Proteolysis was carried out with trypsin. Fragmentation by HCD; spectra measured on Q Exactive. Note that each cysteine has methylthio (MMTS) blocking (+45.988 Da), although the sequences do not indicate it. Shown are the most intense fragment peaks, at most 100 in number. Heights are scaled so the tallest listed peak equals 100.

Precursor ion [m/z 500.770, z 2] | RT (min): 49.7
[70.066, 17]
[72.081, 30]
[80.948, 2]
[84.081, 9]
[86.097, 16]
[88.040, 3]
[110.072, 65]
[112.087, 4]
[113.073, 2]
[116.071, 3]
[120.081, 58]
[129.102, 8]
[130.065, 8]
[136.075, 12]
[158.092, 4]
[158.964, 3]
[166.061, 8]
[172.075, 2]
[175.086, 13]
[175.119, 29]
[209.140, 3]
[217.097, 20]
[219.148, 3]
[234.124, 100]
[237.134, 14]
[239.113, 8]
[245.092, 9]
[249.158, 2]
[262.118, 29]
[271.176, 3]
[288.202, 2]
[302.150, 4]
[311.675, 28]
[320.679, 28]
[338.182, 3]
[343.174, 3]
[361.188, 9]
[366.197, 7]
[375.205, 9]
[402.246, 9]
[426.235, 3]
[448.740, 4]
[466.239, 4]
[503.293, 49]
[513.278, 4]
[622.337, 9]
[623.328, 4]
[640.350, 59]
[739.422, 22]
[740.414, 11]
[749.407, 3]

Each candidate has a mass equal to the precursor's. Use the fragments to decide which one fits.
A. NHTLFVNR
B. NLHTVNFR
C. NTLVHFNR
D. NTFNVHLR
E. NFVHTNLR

Candidate E. b and y ions matched to peaks: 2 for A, 2 for B, 1 for C, 2 for D and 9 for E.

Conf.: very strong
Assignments: {"175.119": "y1", "288.202": "y2", "402.246": "y3", "503.293": "y4", "640.350": "y5", "320.679": "y5 2+", "739.422": "y6", "262.118": "b2", "361.188": "b3", "158.092": "y1-NH3", "271.176": "y2-NH3", "622.337": "y5-H2O", "623.328": "y5-NH3", "311.675": "y5-H2O 2+", "245.092": "b2-NH3", "343.174": "b3-H2O", "234.124": "a2", "209.140": "int VH-CO", "237.134": "int VH", "239.113": "int HT", "338.182": "int VHT", "466.239": "int HTNL", "72.081": "immonium V", "86.097": "immonium L/I", "110.072": "immonium H", "112.087": "immonium R-NH3", "120.081": "immonium F"}